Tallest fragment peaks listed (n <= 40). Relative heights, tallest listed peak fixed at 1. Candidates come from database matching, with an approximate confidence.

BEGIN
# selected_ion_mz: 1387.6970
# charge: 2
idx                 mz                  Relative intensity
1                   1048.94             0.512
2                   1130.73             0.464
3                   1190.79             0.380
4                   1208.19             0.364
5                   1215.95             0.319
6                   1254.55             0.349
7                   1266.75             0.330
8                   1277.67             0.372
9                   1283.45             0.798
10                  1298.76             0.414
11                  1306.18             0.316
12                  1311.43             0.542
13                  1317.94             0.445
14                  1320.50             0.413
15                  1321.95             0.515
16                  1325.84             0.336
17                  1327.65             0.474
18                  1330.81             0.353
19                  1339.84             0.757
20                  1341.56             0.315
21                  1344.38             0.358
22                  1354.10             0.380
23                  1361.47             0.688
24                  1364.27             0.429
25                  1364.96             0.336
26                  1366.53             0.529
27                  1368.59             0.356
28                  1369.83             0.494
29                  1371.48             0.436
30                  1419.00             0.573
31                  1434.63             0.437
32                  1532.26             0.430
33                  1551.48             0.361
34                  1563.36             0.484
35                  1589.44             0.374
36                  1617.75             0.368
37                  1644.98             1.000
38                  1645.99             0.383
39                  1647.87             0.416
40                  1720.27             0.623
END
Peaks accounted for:
ion	m/z
y9	1048.94
y11	1190.79
y13	1419.00
y14	1532.26
y16	1720.27
Proposed sequence: QLEDVLGNSVSTLLDAASSDTWPSLR
Confidence in the match: 60%

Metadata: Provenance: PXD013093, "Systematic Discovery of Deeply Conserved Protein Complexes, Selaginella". The sample comes from Selaginella moellendorffii. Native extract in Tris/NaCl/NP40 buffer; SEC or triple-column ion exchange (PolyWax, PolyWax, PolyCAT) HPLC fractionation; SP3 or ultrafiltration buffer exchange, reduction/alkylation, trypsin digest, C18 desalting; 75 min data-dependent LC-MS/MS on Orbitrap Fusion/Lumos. Sample details: run type: fraction series; material: green tissue; extract: native protein extract, size exclusion chromatography; fraction: SEC fraction 20. The sample was digested using trypsin. The mass spectrometer used for acquisition was Orbitrap Fusion Lumos. Fragment m/z values are accurate only to about 0.5.